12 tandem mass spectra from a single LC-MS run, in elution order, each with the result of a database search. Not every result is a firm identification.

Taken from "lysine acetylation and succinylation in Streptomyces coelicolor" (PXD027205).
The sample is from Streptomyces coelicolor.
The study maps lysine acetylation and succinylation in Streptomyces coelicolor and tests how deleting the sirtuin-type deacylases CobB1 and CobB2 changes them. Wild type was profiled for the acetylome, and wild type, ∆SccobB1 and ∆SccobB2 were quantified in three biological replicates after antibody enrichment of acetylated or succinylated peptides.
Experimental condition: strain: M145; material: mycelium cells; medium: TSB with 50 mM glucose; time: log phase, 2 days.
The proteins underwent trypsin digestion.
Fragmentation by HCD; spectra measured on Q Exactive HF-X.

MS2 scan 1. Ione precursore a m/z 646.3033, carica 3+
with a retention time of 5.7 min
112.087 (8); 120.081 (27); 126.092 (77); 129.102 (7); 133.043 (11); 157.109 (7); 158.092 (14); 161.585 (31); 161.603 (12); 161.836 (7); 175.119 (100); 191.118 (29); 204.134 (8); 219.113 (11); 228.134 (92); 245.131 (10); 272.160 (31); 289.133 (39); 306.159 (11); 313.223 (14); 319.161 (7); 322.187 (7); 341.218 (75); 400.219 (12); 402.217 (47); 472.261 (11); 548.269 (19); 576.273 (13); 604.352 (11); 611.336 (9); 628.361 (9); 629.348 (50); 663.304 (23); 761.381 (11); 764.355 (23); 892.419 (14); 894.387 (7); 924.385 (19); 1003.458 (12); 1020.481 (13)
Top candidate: no confident match

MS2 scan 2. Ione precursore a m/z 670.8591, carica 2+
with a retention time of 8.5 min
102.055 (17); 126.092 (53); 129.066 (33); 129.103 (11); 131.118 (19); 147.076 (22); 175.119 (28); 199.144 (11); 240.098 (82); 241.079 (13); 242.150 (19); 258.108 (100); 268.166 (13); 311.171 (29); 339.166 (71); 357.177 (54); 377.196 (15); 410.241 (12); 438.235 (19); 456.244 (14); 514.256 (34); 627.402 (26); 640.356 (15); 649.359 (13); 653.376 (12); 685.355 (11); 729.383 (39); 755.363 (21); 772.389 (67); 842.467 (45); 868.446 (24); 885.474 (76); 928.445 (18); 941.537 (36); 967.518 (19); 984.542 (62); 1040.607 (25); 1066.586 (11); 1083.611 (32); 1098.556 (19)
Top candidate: EQVVISK(carb)HAMR
ID confidence: very likely, 90%
Could also be: -
PTMs: carbamylation on K7; Error: +0.4 ppm
Labelled peaks:
102.055 (17) <a1>; 126.092 (53) <unassigned>; 129.066 (33) <unassigned>; 129.103 (11) <unassigned>; 131.118 (19) <unassigned>; 147.076 (22) <unassigned>; 175.119 (28) <y1>; 199.144 (11) <int. VV>; 240.098 (82) <b2-H2O>; 241.079 (13) <b2-NH3>; 242.150 (19) <unassigned>; 258.108 (100) <b2>; 268.166 (13) <unassigned>; 311.171 (29) <unassigned>; 339.166 (71) <b3-H2O>; 357.177 (54) <b3>; 377.196 (15) <y3>; 410.241 (12) <unassigned>; 438.235 (19) <b4-H2O>; 456.244 (14) <b4>; 514.256 (34) <y4>; 627.402 (26) <unassigned>; 640.356 (15) <unassigned>; 649.359 (13) <unassigned>; 653.376 (12) <unassigned>; 685.355 (11) <y5>; 729.383 (39) <unassigned>; 755.363 (21) <y6-NH3>; 772.389 (67) <y6>; 842.467 (45) <unassigned>; 868.446 (24) <y7-NH3>; 885.474 (76) <y7>; 928.445 (18) <unassigned>; 941.537 (36) <unassigned>; 967.518 (19) <y8-NH3>; 984.542 (62) <y8>; 1040.607 (25) <unassigned>; 1066.586 (11) <y9-NH3>; 1083.611 (32) <y9>; 1098.556 (19) <unassigned>

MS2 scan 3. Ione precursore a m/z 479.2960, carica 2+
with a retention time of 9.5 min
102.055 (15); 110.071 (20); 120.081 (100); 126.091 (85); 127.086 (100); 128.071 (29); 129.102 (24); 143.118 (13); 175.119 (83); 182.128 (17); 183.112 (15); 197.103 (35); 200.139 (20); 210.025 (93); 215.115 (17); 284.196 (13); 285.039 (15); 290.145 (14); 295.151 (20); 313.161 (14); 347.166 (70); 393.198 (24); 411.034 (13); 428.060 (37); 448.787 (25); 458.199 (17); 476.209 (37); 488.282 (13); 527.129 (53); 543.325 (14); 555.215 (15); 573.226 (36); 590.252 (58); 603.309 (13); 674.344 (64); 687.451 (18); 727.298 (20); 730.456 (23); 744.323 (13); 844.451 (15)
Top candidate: QVAVK(carb)TLR
ID confidence: long shot, 30%
Could also be: anything else [likely, 70%]
Labelled peaks:
102.055 (15) <unassigned>; 110.071 (20) <unassigned>; 120.081 (100) <unassigned>; 126.091 (85) <unassigned>; 127.086 (100) <unassigned>; 128.071 (29) <unassigned>; 129.102 (24) <unassigned>; 143.118 (13) <unassigned>; 175.119 (83) <y1>; 182.128 (17) <unassigned>; 183.112 (15) <unassigned>; 197.103 (35) <unassigned>; 200.139 (20) <a2>; 210.025 (93) <unassigned>; 215.115 (17) <unassigned>; 284.196 (13) <unassigned>; 285.039 (15) <unassigned>; 290.145 (14) <unassigned>; 295.151 (20) <unassigned>; 313.161 (14) <unassigned>; 347.166 (70) <unassigned>; 393.198 (24) <unassigned>; 411.034 (13) <unassigned>; 428.060 (37) <unassigned>; 448.787 (25) <unassigned>; 458.199 (17) <unassigned>; 476.209 (37) <unassigned>; 488.282 (13) <unassigned>; 527.129 (53) <unassigned>; 543.325 (14) <y4-NH3>; 555.215 (15) <unassigned>; 573.226 (36) <unassigned>; 590.252 (58) <unassigned>; 603.309 (13) <unassigned>; 674.344 (64) <unassigned>; 687.451 (18) <unassigned>; 727.298 (20) <unassigned>; 730.456 (23) <y6>; 744.323 (13) <unassigned>; 844.451 (15) <unassigned>

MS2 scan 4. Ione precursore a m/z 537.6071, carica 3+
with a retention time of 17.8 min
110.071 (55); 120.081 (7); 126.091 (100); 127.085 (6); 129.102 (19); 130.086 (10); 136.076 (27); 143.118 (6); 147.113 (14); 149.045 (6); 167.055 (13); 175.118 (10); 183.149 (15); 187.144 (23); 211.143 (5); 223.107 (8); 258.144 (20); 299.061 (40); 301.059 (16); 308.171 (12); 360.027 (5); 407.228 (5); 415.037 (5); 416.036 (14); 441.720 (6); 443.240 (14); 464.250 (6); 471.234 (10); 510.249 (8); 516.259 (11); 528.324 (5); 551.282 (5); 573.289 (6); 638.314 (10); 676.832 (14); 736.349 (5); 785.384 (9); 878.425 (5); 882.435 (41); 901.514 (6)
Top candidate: SK(ac)YGLHPFSSGPYK with an M+1 precursor
ID confidence: near certain, 99%
Could also be: -
PTMs: acetylation on K2
Labelled peaks:
110.071 (55) <imm H>; 120.081 (7) <imm F>; 126.091 (100) <imm K(ac)-NH3>; 127.085 (6) <unassigned>; 129.102 (19) <y1-H2O>; 130.086 (10) <y1-NH3>; 136.076 (27) <imm Y>; 143.118 (6) <imm K(ac)>; 147.113 (14) <y1>; 149.045 (6) <unassigned>; 167.055 (13) <unassigned>; 175.118 (10) <unassigned>; 183.149 (15) <unassigned>; 187.144 (23) <unassigned>; 211.143 (5) <unassigned>; 223.107 (8) <unassigned>; 258.144 (20) <b2>; 299.061 (40) <unassigned>; 301.059 (16) <unassigned>; 308.171 (12) <int. GLH>; 360.027 (5) <unassigned>; 407.228 (5) <y3>; 415.037 (5) <unassigned>; 416.036 (14) <unassigned>; 441.720 (6) <y8^2+>; 443.240 (14) <unassigned>; 464.250 (6) <y4>; 471.234 (10) <int. YGLH>; 510.249 (8) <y9^2+>; 516.259 (11) <unassigned>; 528.324 (5) <unassigned>; 551.282 (5) <y5>; 573.289 (6) <unassigned>; 638.314 (10) <y6>; 676.832 (14) <y12^2+>; 736.349 (5) <unassigned>; 785.384 (9) <y7>; 878.425 (5) <unassigned>; 882.435 (41) <y8>; 901.514 (6) <unassigned>

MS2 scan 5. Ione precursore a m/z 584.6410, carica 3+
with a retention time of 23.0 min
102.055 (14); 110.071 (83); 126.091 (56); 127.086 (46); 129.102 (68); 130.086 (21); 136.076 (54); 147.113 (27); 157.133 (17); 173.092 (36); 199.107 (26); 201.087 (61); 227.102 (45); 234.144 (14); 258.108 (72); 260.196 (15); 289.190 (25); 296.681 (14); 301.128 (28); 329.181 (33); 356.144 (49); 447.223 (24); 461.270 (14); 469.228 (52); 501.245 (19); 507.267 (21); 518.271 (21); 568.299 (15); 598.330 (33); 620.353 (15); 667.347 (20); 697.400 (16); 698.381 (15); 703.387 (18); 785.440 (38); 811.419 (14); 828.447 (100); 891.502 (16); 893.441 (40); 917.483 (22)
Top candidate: AEGVPEELVPHK(carb)TFR
ID confidence: toss-up, 40%
Could also be: anything else [toss-up, 60%]
Labelled peaks:
102.055 (14) <imm E>; 110.071 (83) <imm H>; 126.091 (56) <unassigned>; 127.086 (46) <unassigned>; 129.102 (68) <unassigned>; 130.086 (21) <unassigned>; 136.076 (54) <unassigned>; 147.113 (27) <unassigned>; 157.133 (17) <unassigned>; 173.092 (36) <a2>; 199.107 (26) <unassigned>; 201.087 (61) <b2>; 227.102 (45) <unassigned>; 234.144 (14) <unassigned>; 258.108 (72) <b3>; 260.196 (15) <unassigned>; 289.190 (25) <unassigned>; 296.681 (14) <unassigned>; 301.128 (28) <unassigned>; 329.181 (33) <unassigned>; 356.144 (49) <int. PEE>; 447.223 (24) <unassigned>; 461.270 (14) <unassigned>; 469.228 (52) <int. PEEL>; 501.245 (19) <unassigned>; 507.267 (21) <int. PHK(carb)T>; 518.271 (21) <unassigned>; 568.299 (15) <int. PEELV>; 598.330 (33) <unassigned>; 620.353 (15) <unassigned>; 667.347 (20) <unassigned>; 697.400 (16) <unassigned>; 698.381 (15) <y11^2+>; 703.387 (18) <unassigned>; 785.440 (38) <unassigned>; 811.419 (14) <y6-NH3>; 828.447 (100) <y6>; 891.502 (16) <unassigned>; 893.441 (40) <unassigned>; 917.483 (22) <unassigned>

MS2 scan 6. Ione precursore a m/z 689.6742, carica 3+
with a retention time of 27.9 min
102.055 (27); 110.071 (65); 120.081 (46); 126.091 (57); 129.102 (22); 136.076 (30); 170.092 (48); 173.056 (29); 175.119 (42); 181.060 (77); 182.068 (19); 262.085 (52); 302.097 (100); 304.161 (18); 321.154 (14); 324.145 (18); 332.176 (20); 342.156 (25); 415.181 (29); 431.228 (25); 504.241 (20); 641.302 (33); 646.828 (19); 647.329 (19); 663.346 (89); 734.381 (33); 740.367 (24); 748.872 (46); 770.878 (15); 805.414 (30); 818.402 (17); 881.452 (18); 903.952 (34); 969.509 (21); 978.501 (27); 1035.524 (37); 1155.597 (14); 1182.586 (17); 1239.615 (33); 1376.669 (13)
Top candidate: no reliable match

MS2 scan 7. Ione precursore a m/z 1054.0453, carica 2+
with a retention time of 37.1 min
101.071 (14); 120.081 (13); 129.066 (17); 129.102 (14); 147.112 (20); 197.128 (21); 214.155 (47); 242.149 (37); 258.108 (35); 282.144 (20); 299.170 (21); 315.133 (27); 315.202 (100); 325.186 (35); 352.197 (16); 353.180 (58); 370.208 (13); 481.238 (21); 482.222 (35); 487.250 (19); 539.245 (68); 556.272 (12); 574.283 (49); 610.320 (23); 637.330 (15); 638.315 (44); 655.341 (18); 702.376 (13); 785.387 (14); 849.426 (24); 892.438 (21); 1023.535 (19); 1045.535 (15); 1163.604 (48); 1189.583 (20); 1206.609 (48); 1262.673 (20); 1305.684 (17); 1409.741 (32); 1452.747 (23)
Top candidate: QLGAEGVFVGSGIFK(carb)SGDPAK
ID confidence: very likely, 85%
Could also be: anything else [long shot, 15%]
PTMs: carbamylation on K15; Error: +0.7 ppm
Labelled peaks:
101.071 (14) <a1>; 120.081 (13) <imm F>; 129.066 (17) <int. GA>; 129.102 (14) <y1-H2O>; 147.112 (20) <y1>; 197.128 (21) <unassigned>; 214.155 (47) <a2>; 242.149 (37) <b2>; 258.108 (35) <int. GAE>; 282.144 (20) <b3-NH3>; 299.170 (21) <b3>; 315.133 (27) <unassigned>; 315.202 (100) <y3>; 325.186 (35) <unassigned>; 352.197 (16) <b4-H2O>; 353.180 (58) <b4-NH3>; 370.208 (13) <b4>; 481.238 (21) <b5-H2O>; 482.222 (35) <b5-NH3>; 487.250 (19) <y5>; 539.245 (68) <b6-NH3>; 556.272 (12) <b6>; 574.283 (49) <y6>; 610.320 (23) <unassigned>; 637.330 (15) <b7-H2O>; 638.315 (44) <b7-NH3>; 655.341 (18) <b7>; 702.376 (13) <unassigned>; 785.387 (14) <b8-NH3>; 849.426 (24) <unassigned>; 892.438 (21) <unassigned>; 1023.535 (19) <unassigned>; 1045.535 (15) <b11>; 1163.604 (48) <unassigned>; 1189.583 (20) <y12-NH3>; 1206.609 (48) <y12>; 1262.673 (20) <unassigned>; 1305.684 (17) <y13>; 1409.741 (32) <unassigned>; 1452.747 (23) <y14>

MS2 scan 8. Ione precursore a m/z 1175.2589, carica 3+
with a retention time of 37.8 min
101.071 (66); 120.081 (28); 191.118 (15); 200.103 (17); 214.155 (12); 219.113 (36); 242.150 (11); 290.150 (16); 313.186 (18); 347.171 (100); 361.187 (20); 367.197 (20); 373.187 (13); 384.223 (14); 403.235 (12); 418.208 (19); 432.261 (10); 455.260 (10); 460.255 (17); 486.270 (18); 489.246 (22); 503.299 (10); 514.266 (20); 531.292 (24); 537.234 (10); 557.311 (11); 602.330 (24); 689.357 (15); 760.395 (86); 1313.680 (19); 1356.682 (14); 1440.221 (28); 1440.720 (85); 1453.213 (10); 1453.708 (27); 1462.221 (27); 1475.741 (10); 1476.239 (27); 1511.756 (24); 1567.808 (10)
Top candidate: no reliable match

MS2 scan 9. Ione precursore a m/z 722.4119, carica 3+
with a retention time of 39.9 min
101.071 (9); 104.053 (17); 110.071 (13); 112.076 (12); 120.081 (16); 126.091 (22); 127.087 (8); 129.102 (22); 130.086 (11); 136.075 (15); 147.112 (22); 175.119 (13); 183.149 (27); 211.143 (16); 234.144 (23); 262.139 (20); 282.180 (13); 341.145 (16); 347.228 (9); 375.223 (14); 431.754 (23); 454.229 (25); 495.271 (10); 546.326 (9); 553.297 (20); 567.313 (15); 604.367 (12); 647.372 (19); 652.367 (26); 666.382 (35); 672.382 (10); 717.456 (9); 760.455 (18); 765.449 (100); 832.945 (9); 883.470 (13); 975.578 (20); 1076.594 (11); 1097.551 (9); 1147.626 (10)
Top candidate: LPDQIVVPIASGSQLTK(carb)IDK
ID confidence: very likely, 90%
Could also be: -
PTMs: carbamylation on K17; Error: +1.6 ppm
Labelled peaks:
101.071 (9) <imm Q>; 104.053 (17) <unassigned>; 110.071 (13) <unassigned>; 112.076 (12) <unassigned>; 120.081 (16) <unassigned>; 126.091 (22) <unassigned>; 127.087 (8) <unassigned>; 129.102 (22) <y1-H2O>; 130.086 (11) <y1-NH3>; 136.075 (15) <unassigned>; 147.112 (22) <y1>; 175.119 (13) <unassigned>; 183.149 (27) <a2>; 211.143 (16) <b2>; 234.144 (23) <unassigned>; 262.139 (20) <y2>; 282.180 (13) <int. PIA>; 341.145 (16) <int. PDQ>; 347.228 (9) <unassigned>; 375.223 (14) <y3>; 431.754 (23) <unassigned>; 454.229 (25) <b4>; 495.271 (10) <unassigned>; 546.326 (9) <y4>; 553.297 (20) <int. PDQIV>; 567.313 (15) <b5>; 604.367 (12) <unassigned>; 647.372 (19) <y5>; 652.367 (26) <y12^2+>; 666.382 (35) <b6>; 672.382 (10) <unassigned>; 717.456 (9) <unassigned>; 760.455 (18) <y6>; 765.449 (100) <b7>; 832.945 (9) <unassigned>; 883.470 (13) <unassigned>; 975.578 (20) <b9>; 1076.594 (11) <unassigned>; 1097.551 (9) <unassigned>; 1147.626 (10) <unassigned>

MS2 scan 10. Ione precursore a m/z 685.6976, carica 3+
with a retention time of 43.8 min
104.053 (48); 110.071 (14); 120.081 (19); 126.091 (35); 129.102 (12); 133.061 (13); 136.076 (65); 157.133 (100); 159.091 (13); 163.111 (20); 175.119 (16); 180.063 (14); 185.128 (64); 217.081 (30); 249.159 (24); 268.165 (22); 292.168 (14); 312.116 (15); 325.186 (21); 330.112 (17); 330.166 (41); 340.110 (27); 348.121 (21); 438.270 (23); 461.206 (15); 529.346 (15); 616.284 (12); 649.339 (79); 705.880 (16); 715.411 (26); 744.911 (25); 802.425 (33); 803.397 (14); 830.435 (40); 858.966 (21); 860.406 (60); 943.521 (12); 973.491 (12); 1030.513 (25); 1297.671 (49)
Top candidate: TAAYK(ac)SAITYLDGEAGILR
ID confidence: very likely, 90%
Could also be: -
PTMs: acetylation on K5; Error: +1.2 ppm
Labelled peaks:
104.053 (48) <unassigned>; 110.071 (14) <unassigned>; 120.081 (19) <unassigned>; 126.091 (35) <imm K(ac)-NH3>; 129.102 (12) <unassigned>; 133.061 (13) <unassigned>; 136.076 (65) <imm Y>; 157.133 (100) <unassigned>; 159.091 (13) <unassigned>; 163.111 (20) <unassigned>; 175.119 (16) <y1>; 180.063 (14) <unassigned>; 185.128 (64) <unassigned>; 217.081 (30) <unassigned>; 249.159 (24) <unassigned>; 268.165 (22) <unassigned>; 292.168 (14) <unassigned>; 312.116 (15) <unassigned>; 325.186 (21) <unassigned>; 330.112 (17) <unassigned>; 330.166 (41) <unassigned>; 340.110 (27) <unassigned>; 348.121 (21) <unassigned>; 438.270 (23) <unassigned>; 461.206 (15) <unassigned>; 529.346 (15) <y5>; 616.284 (12) <unassigned>; 649.339 (79) <unassigned>; 705.880 (16) <unassigned>; 715.411 (26) <y7>; 744.911 (25) <unassigned>; 802.425 (33) <unassigned>; 803.397 (14) <unassigned>; 830.435 (40) <y8>; 858.966 (21) <unassigned>; 860.406 (60) <unassigned>; 943.521 (12) <y9>; 973.491 (12) <unassigned>; 1030.513 (25) <unassigned>; 1297.671 (49) <unassigned>

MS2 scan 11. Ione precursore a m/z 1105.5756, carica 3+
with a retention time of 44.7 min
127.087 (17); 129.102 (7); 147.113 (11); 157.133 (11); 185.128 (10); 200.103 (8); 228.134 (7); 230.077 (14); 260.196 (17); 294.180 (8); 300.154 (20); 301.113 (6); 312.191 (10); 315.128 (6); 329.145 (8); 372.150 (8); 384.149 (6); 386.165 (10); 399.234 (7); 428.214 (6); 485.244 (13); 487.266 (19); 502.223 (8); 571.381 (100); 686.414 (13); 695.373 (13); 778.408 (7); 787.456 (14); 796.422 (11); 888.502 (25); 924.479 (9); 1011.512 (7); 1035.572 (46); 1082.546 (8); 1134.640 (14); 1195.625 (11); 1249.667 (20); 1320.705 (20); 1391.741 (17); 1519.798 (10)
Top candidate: ALDAGGPLTQSALTK(ac)NDVQAADVFTTDPTIIK with an M+1 precursor
ID confidence: likely, 80%
Could also be: ALDAGGPLTQSALTK(ac)N(deam)DVQAADVFTTDPTIIK [long shot, 20%]
Labelled peaks for the first candidate:
127.087 (17) <unassigned>; 129.102 (7) <y1-H2O>; 147.113 (11) <y1>; 157.133 (11) <a2>; 185.128 (10) <b2>; 200.103 (8) <int. QA>; 228.134 (7) <int. VQ>; 230.077 (14) <int. ND>; 260.196 (17) <y2>; 294.180 (8) <int. PLT-H2O>; 300.154 (20) <b3>; 301.113 (6) <int. DAGG>; 312.191 (10) <int. PLT>; 315.128 (6) <unassigned>; 329.145 (8) <int. NDV>; 372.150 (8) <unassigned>; 384.149 (6) <unassigned>; 386.165 (10) <int. QAAD>; 399.234 (7) <unassigned>; 428.214 (6) <b5>; 485.244 (13) <unassigned>; 487.266 (19) <unassigned>; 502.223 (8) <unassigned>; 571.381 (100) <y5>; 686.414 (13) <y6>; 695.373 (13) <b8>; 778.408 (7) <b9-H2O>; 787.456 (14) <y7>; 796.422 (11) <b9>; 888.502 (25) <y8>; 924.479 (9) <b10>; 1011.512 (7) <b11>; 1035.572 (46) <y9>; 1082.546 (8) <b12>; 1134.640 (14) <y10>; 1195.625 (11) <b13>; 1249.667 (20) <y11>; 1320.705 (20) <y12>; 1391.741 (17) <y13>; 1519.798 (10) <y14>

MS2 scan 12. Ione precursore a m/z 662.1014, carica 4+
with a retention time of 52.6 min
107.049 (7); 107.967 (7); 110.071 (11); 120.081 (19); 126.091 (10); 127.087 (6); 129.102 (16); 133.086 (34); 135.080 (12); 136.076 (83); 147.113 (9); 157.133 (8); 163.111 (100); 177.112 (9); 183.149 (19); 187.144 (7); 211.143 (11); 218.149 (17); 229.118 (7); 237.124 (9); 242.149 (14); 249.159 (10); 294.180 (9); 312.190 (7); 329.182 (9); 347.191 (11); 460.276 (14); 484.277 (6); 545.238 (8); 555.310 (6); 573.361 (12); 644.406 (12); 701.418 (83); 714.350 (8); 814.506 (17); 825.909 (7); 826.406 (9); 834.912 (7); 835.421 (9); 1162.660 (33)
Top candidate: IDGKHYDELK(carb)DPLTYIGALLEAK
ID confidence: long shot, 25%
Could also be: IDGK(carb)HYDELKDPLTYIGALLEAK [long shot, 10%]; anything else [likely, 65%]
Labelled peaks for the first candidate:
107.049 (7) <unassigned>; 107.967 (7) <unassigned>; 110.071 (11) <imm H>; 120.081 (19) <unassigned>; 126.091 (10) <unassigned>; 127.087 (6) <unassigned>; 129.102 (16) <y1-H2O>; 133.086 (34) <unassigned>; 135.080 (12) <unassigned>; 136.076 (83) <imm Y>; 147.113 (9) <y1>; 157.133 (8) <unassigned>; 163.111 (100) <unassigned>; 177.112 (9) <unassigned>; 183.149 (19) <int. PL-CO>; 187.144 (7) <unassigned>; 211.143 (11) <int. PL>; 218.149 (17) <y2>; 229.118 (7) <b2>; 237.124 (9) <unassigned>; 242.149 (14) <int. IGA>; 249.159 (10) <unassigned>; 294.180 (9) <int. PLT-H2O>; 312.190 (7) <int. PLT>; 329.182 (9) <y3-H2O>; 347.191 (11) <y3>; 460.276 (14) <y4>; 484.277 (6) <unassigned>; 545.238 (8) <unassigned>; 555.310 (6) <unassigned>; 573.361 (12) <y5>; 644.406 (12) <unassigned>; 701.418 (83) <y7>; 714.350 (8) <b6>; 814.506 (17) <y8>; 825.909 (7) <b14-H2O^2+>; 826.406 (9) <b14-NH3^2+>; 834.912 (7) <b14^2+>; 835.421 (9) <b14^2+ 13C>; 1162.660 (33) <unassigned>